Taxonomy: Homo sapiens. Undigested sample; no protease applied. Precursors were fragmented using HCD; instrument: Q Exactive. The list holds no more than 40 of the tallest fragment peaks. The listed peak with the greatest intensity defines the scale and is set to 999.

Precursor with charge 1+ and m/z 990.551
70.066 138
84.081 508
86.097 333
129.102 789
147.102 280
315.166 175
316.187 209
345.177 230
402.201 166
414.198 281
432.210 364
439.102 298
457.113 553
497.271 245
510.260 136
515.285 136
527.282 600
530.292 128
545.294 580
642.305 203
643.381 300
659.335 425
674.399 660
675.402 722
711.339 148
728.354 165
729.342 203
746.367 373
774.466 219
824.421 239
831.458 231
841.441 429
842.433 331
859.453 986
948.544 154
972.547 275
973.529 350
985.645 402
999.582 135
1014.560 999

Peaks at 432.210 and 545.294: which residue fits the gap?
The spacing comes out at 113.084. That corresponds to leucine or isoleucine (L/I), residue mass 113.084.

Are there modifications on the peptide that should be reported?
No, nothing to report.

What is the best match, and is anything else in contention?
SEKSINSIL, 0.99

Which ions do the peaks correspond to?
m/z 859.45: b8
m/z 527.28: b5-H2O
m/z 545.29: b5
m/z 84.08: immonium K-NH3
m/z 841.44: b8-H2O
m/z 659.34: b6
m/z 746.37: b7
m/z 432.21: b4
m/z 973.53: prec-NH3
m/z 86.10: immonium L/I
m/z 842.43: b8-NH3
m/z 414.20: b4-H2O
m/z 831.46: a8
m/z 345.18: b3
m/z 774.47: y7
m/z 729.34: b7-NH3
m/z 642.31: b6-NH3
m/z 315.17: internal SIN
m/z 402.20: internal SINS
m/z 728.35: b7-H2O

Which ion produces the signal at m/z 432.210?
m/z 432.210, ion b4, the first 4 residues (SEKS), charge 1+.

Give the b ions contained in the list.
b3, b4, b5, b6, b7 and b8.

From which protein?
COP9 signalosome complex subunit 2 (COPS2, P61201), residues 108 to 116.

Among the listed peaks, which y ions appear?
y7.